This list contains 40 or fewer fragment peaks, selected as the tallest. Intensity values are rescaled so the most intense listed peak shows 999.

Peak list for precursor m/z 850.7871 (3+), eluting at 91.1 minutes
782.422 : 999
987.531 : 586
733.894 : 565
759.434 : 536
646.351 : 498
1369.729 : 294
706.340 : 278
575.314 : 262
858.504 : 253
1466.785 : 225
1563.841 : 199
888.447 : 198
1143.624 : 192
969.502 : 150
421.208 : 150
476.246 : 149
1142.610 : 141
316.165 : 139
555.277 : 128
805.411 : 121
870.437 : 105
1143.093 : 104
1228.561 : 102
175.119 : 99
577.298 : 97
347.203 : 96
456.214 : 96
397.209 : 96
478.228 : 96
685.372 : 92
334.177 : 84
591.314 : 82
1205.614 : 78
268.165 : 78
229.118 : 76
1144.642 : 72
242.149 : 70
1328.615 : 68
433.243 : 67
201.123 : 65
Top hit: VSFVTGPAEVPPPEGVEVIAVETAR (confident)
Molecular formula: C115H184N28O37 | Monoisotopic mass: 2549.3377 Da | Mass error: +0.7 ppm
Explained peaks: 175.119: y1 | 201.123: int(VT) | 229.118: int(EV) | 316.165: b3-H2O | 334.177: b3 | 347.203: y3 | 397.209: int(PAEV) | 421.208: int(PPPE) | 433.243: b4 | 476.246: y4 | 478.228: int(PPPEG) | 575.314: y5 | 577.298: int(PPPEGV) | 591.314: b6 | 646.351: y6 | 685.372: y13++ | 733.894: y14++ | 759.434: y7 | 782.422: y15++ | 858.504: y8 | 870.437: b9-H2O | 888.447: b9 | 969.502: b10-H2O | 1143.624: y11 | 1369.729: y13 | 1466.785: y14 | 1563.841: y15

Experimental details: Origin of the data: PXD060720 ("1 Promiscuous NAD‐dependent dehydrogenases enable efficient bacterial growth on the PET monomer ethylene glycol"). The biological material was derived from Paracoccus denitrificans SD1. Experimental condition: material: cells. Proteins were cut into peptides with trypsin. Spectra were acquired by HCD fragmentation; the instrument was Orbitrap Exploris 480.